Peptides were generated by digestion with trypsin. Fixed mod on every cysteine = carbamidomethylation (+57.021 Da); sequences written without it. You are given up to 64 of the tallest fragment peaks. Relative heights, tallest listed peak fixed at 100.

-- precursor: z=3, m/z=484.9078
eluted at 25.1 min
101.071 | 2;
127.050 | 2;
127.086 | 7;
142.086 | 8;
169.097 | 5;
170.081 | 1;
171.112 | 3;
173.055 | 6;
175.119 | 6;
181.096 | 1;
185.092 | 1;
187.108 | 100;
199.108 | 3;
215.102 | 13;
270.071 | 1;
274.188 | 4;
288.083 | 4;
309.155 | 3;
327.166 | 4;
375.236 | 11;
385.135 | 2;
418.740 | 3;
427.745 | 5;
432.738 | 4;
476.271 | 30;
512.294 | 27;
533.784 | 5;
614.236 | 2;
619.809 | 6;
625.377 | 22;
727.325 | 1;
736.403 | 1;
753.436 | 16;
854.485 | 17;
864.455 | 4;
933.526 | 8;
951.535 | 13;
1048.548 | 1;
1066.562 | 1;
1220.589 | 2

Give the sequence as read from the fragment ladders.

Precursor m/z 484.9078, charge 3+, neutral mass 1451.702 Da.

y series read C-terminus first; origin at water plus a proton (19.018):
y1 175.119: +156.101 = R
y2 274.188: +99.069 = V
y3 375.236: +101.048 = T
y4 512.294: +137.058 = H
y5 625.377: +113.083 = L/I
y6 753.436: +128.059 = Q
y7 854.485: +101.049 = T
y8 951.535: +97.050 = P
y9 1066.562: +115.027 = D
From the end of the y ladder to the whole peptide (MH+): 386.15 = an unresolved gap

So far the sequence reads [386.15]DPTQLHTVR, with masses in place of the unread parts. Read L as L or I.

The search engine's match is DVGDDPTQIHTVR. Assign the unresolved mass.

Gap 386.15 -> DVGD (386.144)
The peptide's calculated mass is 1451.700 Da.

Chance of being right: 99%
Annotation: 175.119: y1 | 274.188: y2 | 375.236: y3 | 512.294: y4 | 625.377: y5 | 753.436: y6 | 854.485: y7 | 427.745: y7^2+ | 951.535: y8 | 476.271: y8^2+ | 1066.562: y9 | 533.784: y9^2+ | 619.809: y11^2+ | 215.102: b2 | 736.403: y6-NH3 | 418.740: y7-H2O^2+ | 933.526: y8-H2O | 1048.548: y9-H2O | 1220.589: y11-H2O | 187.108: a2 | 171.112: internal PT-CO | 173.055: internal GD | 181.096: internal PT-H2O | 199.108: internal PT | 288.083: internal GDD | 309.155: internal PTQ-H2O | 327.166: internal PTQ | 385.135: internal GDDP | 101.071: immonium Q